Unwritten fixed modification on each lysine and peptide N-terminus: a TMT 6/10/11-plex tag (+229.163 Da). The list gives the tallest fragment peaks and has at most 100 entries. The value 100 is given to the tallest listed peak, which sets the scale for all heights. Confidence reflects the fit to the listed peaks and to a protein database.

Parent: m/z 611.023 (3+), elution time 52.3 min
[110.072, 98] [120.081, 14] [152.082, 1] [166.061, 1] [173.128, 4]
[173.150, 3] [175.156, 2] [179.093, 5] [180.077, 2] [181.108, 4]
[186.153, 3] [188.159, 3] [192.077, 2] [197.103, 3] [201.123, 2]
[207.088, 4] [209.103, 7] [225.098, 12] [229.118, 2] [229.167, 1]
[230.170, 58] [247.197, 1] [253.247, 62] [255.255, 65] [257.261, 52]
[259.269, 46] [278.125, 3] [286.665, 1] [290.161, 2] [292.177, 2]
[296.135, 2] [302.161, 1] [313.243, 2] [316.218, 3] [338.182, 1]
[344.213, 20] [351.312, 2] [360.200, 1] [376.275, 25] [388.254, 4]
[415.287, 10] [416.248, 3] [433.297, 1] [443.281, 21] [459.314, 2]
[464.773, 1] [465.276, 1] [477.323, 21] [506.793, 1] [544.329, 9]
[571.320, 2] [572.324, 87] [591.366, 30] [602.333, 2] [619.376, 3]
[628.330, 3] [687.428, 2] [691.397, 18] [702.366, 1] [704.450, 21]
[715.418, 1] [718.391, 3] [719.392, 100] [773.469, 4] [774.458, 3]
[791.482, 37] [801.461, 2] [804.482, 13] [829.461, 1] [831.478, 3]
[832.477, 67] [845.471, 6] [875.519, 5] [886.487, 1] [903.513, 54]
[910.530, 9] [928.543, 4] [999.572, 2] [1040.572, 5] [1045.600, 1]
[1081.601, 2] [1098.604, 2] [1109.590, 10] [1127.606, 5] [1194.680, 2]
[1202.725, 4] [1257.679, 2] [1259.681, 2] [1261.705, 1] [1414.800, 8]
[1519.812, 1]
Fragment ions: 376.275 (y1) | 477.323 (y2) | 591.366 (y3) | 704.450 (y4) | 791.482 (y5) | 928.543 (y6) | 464.773 (y6^2) | 999.572 (y7) | 344.213 (b1) | 443.281 (b2) | 572.324 (b3) | 719.392 (b4) | 832.477 (b5) | 903.513 (b6) | 1040.572 (b7) | 1127.606 (b8) | 459.314 (y2-H2O) | 687.428 (y4-NH3) | 773.469 (y5-H2O) | 774.458 (y5-NH3) | 910.530 (y6-H2O) | 702.366 (b4-NH3) | 886.487 (b6-NH3) | 1109.590 (b8-H2O) | 316.218 (a1) | 415.287 (a2) | 544.329 (a3) | 691.397 (a4) | 804.482 (a5) | 875.519 (a6) | 173.128 (int. SL-CO) | 181.108 (int. AH-CO) | 197.103 (int. HS-CO) | 201.123 (int. SL) | 207.088 (int. HS-H2O) | 209.103 (int. AH) | 225.098 (int. HS) | 229.118 (int. VE) | 278.125 (int. AHS-H2O) | 296.135 (int. AHS) | 338.182 (int. HSL) | 110.072 (immonium H) | 120.081 (immonium F) | 230.170 (intact tag)
Proposed sequence: NVEFLAHSLNTK (secure)
PTMs: only the fixed ones
Elemental formula: C77[13C]8H137N19[15N]2O23
Calculated mass: 1830.0405 Da
Residues the ladder does not order: none

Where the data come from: The sample analysed here came from Lathyrus oleraceus subsp. oleraceus. Sample conditions: material: seed protein isolate. Protease: trypsin. Mass spectrometer used: Q Exactive.